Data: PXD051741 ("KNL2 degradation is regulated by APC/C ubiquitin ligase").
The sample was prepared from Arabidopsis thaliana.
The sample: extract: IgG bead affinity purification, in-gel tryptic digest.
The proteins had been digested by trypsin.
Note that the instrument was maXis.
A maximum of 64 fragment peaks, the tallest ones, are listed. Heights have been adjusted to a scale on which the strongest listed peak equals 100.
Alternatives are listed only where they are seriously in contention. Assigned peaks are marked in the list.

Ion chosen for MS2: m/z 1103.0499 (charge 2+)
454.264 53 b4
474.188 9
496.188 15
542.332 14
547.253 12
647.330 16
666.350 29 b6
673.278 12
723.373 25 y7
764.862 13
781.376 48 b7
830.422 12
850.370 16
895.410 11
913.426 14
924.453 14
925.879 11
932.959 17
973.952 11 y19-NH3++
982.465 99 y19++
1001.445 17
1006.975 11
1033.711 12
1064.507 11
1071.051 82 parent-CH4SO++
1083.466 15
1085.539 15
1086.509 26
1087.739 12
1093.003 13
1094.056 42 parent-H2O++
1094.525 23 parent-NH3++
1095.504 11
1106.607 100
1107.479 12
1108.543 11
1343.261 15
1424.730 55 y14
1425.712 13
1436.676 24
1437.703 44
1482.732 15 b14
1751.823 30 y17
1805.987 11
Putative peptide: IKPDPDN[Deamidated]GTITITDTGIGM[Oxidation]TK
Estimated probability: 70%
Precursor neutral mass: 2204.085 Da